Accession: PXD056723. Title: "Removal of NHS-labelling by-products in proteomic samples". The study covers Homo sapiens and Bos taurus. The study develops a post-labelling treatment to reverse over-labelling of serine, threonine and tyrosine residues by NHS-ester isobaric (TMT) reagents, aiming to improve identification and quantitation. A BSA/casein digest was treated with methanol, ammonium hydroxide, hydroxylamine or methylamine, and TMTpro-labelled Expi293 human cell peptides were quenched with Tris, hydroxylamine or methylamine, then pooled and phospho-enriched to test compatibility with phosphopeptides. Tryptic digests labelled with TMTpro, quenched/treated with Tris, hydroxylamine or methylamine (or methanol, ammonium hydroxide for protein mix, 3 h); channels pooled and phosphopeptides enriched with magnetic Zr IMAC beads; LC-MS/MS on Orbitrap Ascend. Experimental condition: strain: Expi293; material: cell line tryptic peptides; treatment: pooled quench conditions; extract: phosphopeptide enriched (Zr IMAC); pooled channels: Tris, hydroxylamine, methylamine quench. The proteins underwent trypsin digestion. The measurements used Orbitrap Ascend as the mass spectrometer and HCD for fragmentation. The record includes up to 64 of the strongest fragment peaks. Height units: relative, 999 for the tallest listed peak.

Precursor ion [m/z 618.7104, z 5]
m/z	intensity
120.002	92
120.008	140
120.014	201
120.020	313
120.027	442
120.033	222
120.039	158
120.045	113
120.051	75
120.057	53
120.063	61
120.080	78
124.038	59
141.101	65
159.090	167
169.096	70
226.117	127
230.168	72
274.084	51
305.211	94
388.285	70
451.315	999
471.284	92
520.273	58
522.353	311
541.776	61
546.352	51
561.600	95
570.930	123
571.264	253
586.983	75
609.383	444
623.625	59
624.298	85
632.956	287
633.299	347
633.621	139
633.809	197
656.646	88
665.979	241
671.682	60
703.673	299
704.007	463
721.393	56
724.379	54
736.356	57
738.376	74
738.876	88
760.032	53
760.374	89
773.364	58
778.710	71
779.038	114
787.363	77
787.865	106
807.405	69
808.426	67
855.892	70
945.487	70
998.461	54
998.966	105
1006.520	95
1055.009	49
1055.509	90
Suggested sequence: (tmtpro)-LSSESHHGGS(ph)PIHWVLPAGM(ox)SAK(tmtpro)
Chance of being right: 0.99
Modified residues: a TMTpro tag on the N-terminus, phosphorylation on S10, oxidation on M20 and a TMTpro tag on K23
Theoretical neutral mass: 3088.5451 Da
Precursor mass error: -9.5 ppm
Intensity explained: 54%
Backbone bonds with an ion: 13 of 22
Neutral mass: 3088.516 Da
Peak assignments:
ion	m/z
y(1)	451.315
b(16)³⁺ M+1	704.007
y(3)	609.383
y(2)	522.353
b(16)³⁺	703.673
b(14)³⁺	632.956
b(13)³⁺ M+1	571.264
b(15)³⁺	665.979
immonium W	159.090
int(PAG)	226.117
b(13)³⁺	570.930
b(19)³⁺ M+1	779.038
b(12)²⁺ M+1	787.865
b(15)²⁺ M+1	998.966
tag ion	305.211
b(16)²⁺ M+1	1055.509
b(12)-H3PO4²⁺ M+1	738.876
b(12)²⁺	787.363
b(12)-H3PO4²⁺	738.376
b(19)³⁺	778.710
b(6)	945.487
b(13)²⁺	855.892
b(5)	808.426
b(7)²⁺	541.776
b(4)	721.393
b(15)²⁺	998.461
b(16)²⁺	1055.009